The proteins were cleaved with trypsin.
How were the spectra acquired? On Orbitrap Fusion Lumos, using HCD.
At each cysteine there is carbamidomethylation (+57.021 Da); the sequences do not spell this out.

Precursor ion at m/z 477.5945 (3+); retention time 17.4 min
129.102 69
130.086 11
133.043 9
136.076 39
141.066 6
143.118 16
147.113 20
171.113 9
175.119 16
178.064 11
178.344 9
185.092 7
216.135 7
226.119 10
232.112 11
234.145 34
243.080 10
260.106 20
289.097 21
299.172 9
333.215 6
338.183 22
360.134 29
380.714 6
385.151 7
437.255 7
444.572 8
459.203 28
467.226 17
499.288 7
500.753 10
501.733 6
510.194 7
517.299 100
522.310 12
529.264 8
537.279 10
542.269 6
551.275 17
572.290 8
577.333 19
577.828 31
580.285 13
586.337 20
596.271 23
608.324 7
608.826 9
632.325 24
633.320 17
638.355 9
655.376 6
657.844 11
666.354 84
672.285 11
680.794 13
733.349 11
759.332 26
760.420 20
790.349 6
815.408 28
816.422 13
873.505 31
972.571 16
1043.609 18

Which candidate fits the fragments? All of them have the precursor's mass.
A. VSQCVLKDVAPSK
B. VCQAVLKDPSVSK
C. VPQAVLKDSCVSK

B: VCQAVLKDPSVSK.

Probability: 99%
Assigned peaks: 147.113 [y1 +K] | 234.145 [y2 +S] | 333.215 [y3 +V] | 517.299 [y5 +PS] | 632.325 [y6 +D] | 760.420 [y7 +K] | 380.714 [y7^2] | 873.505 [y8 +L] | 437.255 [y8^2] | 972.571 [y9 +V] | 1043.609 [y10 +A] | 522.310 [y10^2] | 586.337 [y11^2 +Q] | 666.354 [y12^2 +C] | 444.572 [y12^3] | 260.106 [b2 +VC] | 459.203 [b4 +QA] | 129.102 [y1-H2O] | 130.086 [y1-NH3] | 216.135 [y2-H2O] | 499.288 [y5-H2O] | 577.333 [y11-H2O^2] | 577.828 [y11-NH3^2] | 657.844 [y12-NH3^2] | 232.112 [a2] | 143.118 [int. AV-CO] | 171.113 [int. AV] | 185.092 [int. PS] | 289.097 [int. CQ] | 299.172 [int. QAV] | 360.134 [int. CQA] | 133.043 [immonium C(cam)]